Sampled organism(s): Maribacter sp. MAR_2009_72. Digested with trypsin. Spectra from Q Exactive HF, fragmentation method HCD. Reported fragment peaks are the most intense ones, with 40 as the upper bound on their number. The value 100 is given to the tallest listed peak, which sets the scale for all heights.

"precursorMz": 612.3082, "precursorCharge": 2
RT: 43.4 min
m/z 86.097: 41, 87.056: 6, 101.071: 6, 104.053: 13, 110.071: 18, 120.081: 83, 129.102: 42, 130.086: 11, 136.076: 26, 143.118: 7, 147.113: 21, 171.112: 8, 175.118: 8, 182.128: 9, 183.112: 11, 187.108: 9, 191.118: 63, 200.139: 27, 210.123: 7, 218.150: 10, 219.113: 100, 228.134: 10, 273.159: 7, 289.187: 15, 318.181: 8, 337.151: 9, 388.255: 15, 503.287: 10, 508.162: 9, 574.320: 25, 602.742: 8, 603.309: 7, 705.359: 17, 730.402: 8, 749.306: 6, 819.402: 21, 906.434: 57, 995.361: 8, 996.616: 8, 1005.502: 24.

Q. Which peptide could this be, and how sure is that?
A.
1) FAVSNMADVAAK 0.99

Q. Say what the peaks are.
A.
87.06: immonium N
104.05: immonium M
120.08: immonium F
129.10: y1-H2O
130.09: y1-NH3
143.12: int. AV-CO
147.11: y1
171.11: int. AV
187.11: int. VS
191.12: a2
200.14: y2-H2O
218.15: y2
219.11: b2
289.19: y3
318.18: b3
388.26: y4
503.29: y5
574.32: y6
705.36: y7
819.40: y8
906.43: y9
1005.50: y10

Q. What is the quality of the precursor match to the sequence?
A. We calculate m/z 612.3081, so the error is +0.2 ppm.